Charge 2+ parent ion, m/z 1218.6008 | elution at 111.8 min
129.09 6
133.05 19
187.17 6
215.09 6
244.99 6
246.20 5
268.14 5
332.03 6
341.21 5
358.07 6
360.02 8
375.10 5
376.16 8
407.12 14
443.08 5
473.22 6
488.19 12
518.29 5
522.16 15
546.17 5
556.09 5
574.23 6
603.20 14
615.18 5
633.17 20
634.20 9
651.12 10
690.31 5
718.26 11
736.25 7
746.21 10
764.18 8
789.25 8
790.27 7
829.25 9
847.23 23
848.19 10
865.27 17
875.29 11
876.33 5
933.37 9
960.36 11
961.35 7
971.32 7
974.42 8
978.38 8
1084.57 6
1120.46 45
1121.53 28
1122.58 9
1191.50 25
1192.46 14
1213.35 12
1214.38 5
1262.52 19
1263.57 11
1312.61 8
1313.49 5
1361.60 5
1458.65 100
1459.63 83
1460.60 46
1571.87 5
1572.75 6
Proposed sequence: TLSGFDDEIPVAAPSFWDLEVK, 99%
Modifications: none
Formula: C113H166N24O36
Calculated monoisotopic mass: 2435.1897 Da
Mass error: -1.1 ppm
Matched intensity: 60%
Cleavages seen: 10 of 21
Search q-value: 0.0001
Peaks accounted for: y3 +EVK at 375.10 | y6 +WDL at 789.25 | y9 +PSF at 1120.46 | y10 +A at 1191.50 | y11 +A at 1262.52 | y12 +V at 1361.60 | y13 +P at 1458.65 | y14 +I at 1571.87 | b2 +TL at 215.09 | b7 at 736.25 | b8 +E at 865.27 | b9 +I at 978.38 | y1-H2O at 129.09 | y3-NH3 at 358.07 | b4-H2O at 341.21 | b7-H2O at 718.26 | b8-H2O at 847.23 | b9-H2O at 960.36 | a2 at 187.17 | y4 or b5-H2O at 488.19 | y5 or b6-H2O at 603.20 | b8-H2O iso1 at 848.19 | y9 iso1 at 1121.53 | y10 iso1 at 1192.46 | y11 iso1 at 1263.57 | y13 iso1 at 1459.63 | y14 iso1 at 1572.75

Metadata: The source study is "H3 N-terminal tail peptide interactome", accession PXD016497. Sampled organism(s): Xenopus laevis. Sample conditions: material: egg extract; extract: biotinylated H3.3 N-terminal tail peptide pull-down, streptavidin beads. For digestion, trypsin was used. The mass spectrometer used was Orbitrap Fusion, with HCD as the fragmentation method. MS2 resolution: low (0.5 m/z tolerance).